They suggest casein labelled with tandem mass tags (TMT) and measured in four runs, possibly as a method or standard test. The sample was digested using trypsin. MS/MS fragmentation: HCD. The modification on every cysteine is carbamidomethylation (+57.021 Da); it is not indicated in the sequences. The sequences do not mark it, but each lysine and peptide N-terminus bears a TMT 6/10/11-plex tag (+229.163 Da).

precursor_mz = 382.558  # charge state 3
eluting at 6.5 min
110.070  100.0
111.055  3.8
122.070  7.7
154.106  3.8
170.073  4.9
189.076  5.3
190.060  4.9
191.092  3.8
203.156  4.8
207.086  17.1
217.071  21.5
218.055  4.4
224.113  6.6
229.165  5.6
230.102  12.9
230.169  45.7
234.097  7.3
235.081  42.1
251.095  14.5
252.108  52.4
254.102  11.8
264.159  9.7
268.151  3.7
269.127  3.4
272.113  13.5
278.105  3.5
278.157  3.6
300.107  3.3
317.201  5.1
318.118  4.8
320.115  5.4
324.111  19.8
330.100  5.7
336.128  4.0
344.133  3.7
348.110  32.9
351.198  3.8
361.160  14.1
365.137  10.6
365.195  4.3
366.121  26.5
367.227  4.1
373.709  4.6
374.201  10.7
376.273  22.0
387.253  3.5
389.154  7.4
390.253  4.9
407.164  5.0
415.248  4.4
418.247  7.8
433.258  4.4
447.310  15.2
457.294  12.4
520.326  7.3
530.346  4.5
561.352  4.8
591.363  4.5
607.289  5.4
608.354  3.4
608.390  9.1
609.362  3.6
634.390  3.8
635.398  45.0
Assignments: 376.273: y1 +K; 520.326: y3 +GS; 591.363: y4 +A; 317.201: b1 +S; 418.247: b2 +T; 278.157: b3^2 +H; 390.253: a2; 110.070: imm. H; 230.169: cleaved tag
Peptide call: STHAGSK
Posterior probability: 95%
Monoisotopic mass: 1144.6606 Da
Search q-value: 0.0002